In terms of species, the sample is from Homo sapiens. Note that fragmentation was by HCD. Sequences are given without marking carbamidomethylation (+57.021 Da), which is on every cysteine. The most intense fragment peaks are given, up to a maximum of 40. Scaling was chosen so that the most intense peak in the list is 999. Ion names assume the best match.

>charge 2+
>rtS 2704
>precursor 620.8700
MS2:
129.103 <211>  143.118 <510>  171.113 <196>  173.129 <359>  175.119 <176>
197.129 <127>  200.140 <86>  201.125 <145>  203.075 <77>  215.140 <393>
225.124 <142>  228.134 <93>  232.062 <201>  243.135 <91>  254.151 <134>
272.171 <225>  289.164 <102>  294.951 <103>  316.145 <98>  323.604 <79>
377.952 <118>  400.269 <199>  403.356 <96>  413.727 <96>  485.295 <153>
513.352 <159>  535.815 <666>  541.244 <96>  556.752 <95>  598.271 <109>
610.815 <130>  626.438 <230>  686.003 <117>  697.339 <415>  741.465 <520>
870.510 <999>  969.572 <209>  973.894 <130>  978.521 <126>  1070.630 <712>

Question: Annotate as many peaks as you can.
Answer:
a2+: 143.118
b2+: 171.113
VT-CO internal: 173.129
y1+: 175.119
VT internal: 201.125
b3-H2O+: 254.151
y2+: 272.171
y3+: 400.269
y8++: 485.295
y4+: 513.352
y9++: 535.815
y5+: 626.438
y6+: 741.465
y7+: 870.510
b9+: 969.572
y9+: 1070.630

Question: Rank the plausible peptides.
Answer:
1. AVTVEDLIKPR (99%)

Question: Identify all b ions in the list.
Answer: b2 and b9.